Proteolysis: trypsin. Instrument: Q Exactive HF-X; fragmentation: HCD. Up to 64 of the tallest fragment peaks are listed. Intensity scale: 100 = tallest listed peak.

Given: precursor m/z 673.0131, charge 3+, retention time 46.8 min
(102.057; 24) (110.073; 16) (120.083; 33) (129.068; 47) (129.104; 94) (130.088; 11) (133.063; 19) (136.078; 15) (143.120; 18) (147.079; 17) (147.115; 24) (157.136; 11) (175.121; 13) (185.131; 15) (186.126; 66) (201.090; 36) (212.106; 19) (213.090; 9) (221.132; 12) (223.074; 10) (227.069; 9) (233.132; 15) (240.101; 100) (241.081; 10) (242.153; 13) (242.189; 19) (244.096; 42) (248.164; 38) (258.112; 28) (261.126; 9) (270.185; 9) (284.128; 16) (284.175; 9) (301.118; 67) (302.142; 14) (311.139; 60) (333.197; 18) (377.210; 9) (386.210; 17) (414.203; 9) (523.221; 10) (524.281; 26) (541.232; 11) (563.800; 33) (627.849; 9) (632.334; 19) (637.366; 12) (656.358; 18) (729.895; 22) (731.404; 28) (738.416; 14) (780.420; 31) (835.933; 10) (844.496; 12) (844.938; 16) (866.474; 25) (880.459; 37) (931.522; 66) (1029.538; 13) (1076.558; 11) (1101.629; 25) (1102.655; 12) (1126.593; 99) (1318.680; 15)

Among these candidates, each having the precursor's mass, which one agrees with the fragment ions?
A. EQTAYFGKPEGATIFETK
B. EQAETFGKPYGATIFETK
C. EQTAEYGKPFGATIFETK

It's B: EQAETFGKPYGATIFETK.

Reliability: 99%
Matched peaks: 102.057 (a1), 120.083 (immonium F), 129.068 (int(GA)), 129.104 (y1-H2O), 130.088 (y1-NH3), 136.078 (immonium Y), 147.115 (y1), 186.126 (int(GK)), 201.090 (int(AE)), 233.132 (int(PY-CO)), 240.101 (b2-H2O), 248.164 (y2), 258.112 (b2), 261.126 (int(PY)), 284.128 (int(AET-H2O)), 302.142 (int(AET)), 311.139 (b3-H2O), 333.197 (int(FGK)), 377.210 (y3), 524.281 (y4), 541.232 (b5-H2O), 563.800 (y10 2+), 627.849 (y11 2+), 637.366 (y5), 656.358 (y12 2+), 729.895 (y13 2+), 738.416 (y6), 780.420 (y14 2+), 835.933 (y15-H2O 2+), 844.938 (y15 2+), 866.474 (y8), 880.459 (y16 2+), 1029.538 (y9), 1126.593 (y10)
Apparently also in the isolation window: DQGISIVADEAVK, 2+, precursor 672.86. Ions: 244.096 (b2), 301.118 (b3), 414.203 (b4), 632.334 (y6), 731.404 (y7), 931.522 (y9), 1101.629 (y11)